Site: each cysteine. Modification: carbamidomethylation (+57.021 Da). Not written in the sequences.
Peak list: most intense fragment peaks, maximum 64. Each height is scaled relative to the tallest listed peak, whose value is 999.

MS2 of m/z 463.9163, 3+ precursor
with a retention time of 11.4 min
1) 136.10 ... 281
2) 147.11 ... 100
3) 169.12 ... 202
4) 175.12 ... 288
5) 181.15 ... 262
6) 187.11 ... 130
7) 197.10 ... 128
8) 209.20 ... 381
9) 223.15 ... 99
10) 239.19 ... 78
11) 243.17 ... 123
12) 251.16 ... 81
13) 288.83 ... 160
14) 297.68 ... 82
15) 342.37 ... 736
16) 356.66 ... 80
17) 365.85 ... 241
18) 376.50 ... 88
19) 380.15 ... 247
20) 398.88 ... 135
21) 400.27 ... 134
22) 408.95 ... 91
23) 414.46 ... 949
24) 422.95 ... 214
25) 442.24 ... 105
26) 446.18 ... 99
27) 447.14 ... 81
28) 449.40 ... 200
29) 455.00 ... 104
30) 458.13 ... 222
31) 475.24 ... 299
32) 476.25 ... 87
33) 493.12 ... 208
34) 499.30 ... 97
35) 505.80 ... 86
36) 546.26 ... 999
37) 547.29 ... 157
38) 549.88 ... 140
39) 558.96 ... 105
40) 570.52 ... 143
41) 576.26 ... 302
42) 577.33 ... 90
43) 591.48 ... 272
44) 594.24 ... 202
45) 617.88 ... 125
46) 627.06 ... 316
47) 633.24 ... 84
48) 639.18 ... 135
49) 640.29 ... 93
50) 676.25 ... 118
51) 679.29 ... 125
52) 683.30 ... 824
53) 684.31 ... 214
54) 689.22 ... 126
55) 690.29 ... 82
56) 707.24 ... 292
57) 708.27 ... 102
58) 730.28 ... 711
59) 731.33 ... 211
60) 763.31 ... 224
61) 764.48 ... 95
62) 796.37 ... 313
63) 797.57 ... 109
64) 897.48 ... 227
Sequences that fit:
- HAGNLTLHANSVR (99%)
Mods: none; Share of listed intensity explained: 53%; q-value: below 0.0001; Protein: Cerebellar degeneration-related protein 2-like (CDR2L, Q86X02); Residues: 334-346; Protein's organism: Homo sapiens; Observed mass: 1388.727 Da; Order taken from the database: G3-N4, N10-S11
Labelled peaks:
175.12: y1+
181.15: a2+ or y3++
209.20: b2+
297.68: b6++
342.37: y6++
380.15: b4+
398.88: y7++
422.95: b8++
449.40: y8++ or b9-H2O++
475.24: y4+
476.25: y4+ isotope
493.12: b5+
505.80: y9++
546.26: y5+
547.29: y5+ isotope
549.88: b11-H2O++
558.96: b11++
576.26: b6-H2O+
577.33: b6-H2O+ isotope
591.48: y11++
594.24: b6+
627.06: y12++
683.30: y6+
684.31: y6+ isotope
796.37: y7+
897.48: y8+

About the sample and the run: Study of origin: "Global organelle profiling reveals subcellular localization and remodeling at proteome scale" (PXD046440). Organisms in this study: Homo sapiens and Human coronavirus OC43. Experimental condition: strain: HEK293; material: cells. The digest was prepared with trypsin. MS2 spectra: HCD, acquired on Orbitrap Fusion Lumos. Low-resolution MS/MS; allow 0.5 m/z on fragment masses.